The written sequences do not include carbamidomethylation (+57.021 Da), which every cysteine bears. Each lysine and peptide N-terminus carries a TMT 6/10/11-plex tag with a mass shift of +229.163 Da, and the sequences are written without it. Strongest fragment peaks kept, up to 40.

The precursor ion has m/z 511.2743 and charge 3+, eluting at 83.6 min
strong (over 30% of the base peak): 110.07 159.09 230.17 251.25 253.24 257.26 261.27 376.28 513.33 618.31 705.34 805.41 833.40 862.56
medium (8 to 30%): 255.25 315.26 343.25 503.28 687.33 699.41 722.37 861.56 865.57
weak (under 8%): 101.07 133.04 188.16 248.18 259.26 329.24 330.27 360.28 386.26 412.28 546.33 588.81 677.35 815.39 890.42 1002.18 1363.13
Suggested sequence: LCDSQWHK
ID confidence: 0.99
Mods: only the fixed ones
Chemical formula: C62[13C]8H108N16[15N]2O18S
Error: -0.5 ppm
Explained intensity: 53%
Bond coverage: 7 of 7
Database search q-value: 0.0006
Protein match: Laminin, alpha 3/5 (MGAL_10B077704, A0A8B6G9Q8)
Residues the ladder does not order: none
Ion assignments:
m/z 101.07: imm(Q)
m/z 110.07: imm(H)
m/z 133.04: imm(C(cam))
m/z 159.09: imm(W)
m/z 230.17: cleaved tag
m/z 315.26: a1
m/z 343.25: b1
m/z 376.28: y1
m/z 503.28: b2
m/z 513.33: y2
m/z 618.31: b3
m/z 677.35: a4
m/z 687.33: b4-H2O
m/z 699.41: y3
m/z 705.34: b4
m/z 805.41: a5
m/z 815.39: b5-H2O
m/z 833.40: b5

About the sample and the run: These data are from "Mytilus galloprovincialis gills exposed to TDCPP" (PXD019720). This one is from Mytilus galloprovincialis. Experimental condition: run type: fraction series; material: gills; mixed conditions: control, solvent control (acetone) and TDCPP 10 µg/L at 7 and 28 days; extract: high pH reversed-phase peptide fraction; fraction: fraction 7. Proteolysis was carried out with trypsin. Instrument used: LTQ Orbitrap Elite.